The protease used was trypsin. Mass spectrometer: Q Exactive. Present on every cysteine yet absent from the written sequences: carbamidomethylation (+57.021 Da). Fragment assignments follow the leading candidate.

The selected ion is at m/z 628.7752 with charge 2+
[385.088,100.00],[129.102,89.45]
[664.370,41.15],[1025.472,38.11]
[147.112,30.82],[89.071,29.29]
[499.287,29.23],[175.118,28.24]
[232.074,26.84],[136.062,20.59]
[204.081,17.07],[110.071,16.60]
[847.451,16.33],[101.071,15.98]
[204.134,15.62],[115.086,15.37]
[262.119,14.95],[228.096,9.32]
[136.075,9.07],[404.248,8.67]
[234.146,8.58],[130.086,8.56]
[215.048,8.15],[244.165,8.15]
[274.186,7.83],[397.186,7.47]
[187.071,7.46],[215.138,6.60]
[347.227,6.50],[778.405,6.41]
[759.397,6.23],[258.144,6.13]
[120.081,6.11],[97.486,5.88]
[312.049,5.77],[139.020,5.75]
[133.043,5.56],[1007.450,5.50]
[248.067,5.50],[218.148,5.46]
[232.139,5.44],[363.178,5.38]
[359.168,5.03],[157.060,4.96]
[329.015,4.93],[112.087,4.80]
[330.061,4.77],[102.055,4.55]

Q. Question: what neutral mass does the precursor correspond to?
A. (m/z − 1.00728) × 2 = 1255.536 Da.

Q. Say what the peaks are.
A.
147.112 → y_1+ +K
347.227 → y_3+ +TV
404.248 → y_4+ +G
664.370 → y_6+ +PY
778.405 → y_7+ +N
1025.472 → y_9+ +SC
232.074 → b_2+ +AC
129.102 → y_1-H2O+
130.086 → y_1-NH3+
1007.450 → y_9-H2O+
204.081 → a_2+
258.144 → internal GTV
133.043 → C(cam) immonium
136.075 → Y immonium

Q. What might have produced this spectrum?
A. ACSCNPYGTVK
ID confidence: almost certain